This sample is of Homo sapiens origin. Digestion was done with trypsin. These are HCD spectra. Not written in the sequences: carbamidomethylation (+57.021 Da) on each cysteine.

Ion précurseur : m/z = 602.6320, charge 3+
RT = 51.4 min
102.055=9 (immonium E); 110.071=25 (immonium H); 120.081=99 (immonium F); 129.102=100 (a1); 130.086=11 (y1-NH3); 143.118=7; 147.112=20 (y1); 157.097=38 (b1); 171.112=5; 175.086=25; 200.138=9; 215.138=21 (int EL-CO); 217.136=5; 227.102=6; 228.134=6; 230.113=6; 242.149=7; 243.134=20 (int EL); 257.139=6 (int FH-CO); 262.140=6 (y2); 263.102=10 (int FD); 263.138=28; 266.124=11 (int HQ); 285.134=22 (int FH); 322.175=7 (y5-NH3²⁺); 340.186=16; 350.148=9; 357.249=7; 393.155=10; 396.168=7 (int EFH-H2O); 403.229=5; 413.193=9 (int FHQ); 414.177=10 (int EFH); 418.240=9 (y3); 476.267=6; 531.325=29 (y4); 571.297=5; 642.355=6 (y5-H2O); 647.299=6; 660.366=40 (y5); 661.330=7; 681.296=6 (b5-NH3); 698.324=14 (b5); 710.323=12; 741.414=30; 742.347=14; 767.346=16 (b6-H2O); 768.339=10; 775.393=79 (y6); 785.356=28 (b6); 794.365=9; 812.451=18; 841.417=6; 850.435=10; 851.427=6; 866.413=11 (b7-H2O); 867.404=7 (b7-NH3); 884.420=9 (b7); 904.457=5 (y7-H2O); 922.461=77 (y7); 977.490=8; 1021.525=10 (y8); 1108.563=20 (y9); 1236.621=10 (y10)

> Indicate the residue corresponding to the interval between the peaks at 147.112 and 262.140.
The interval measures 115.028 and matches aspartate (D), residue mass 115.027.

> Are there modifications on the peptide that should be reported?
Yes, the following: carbamylation on the N-terminus.

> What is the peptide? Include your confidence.
(+43.01)-LEFHQSVFDELRDK
How sure: very high, 99%

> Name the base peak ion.
m/z 129.102: a1, the first residue (L), charge 1+, minus CO.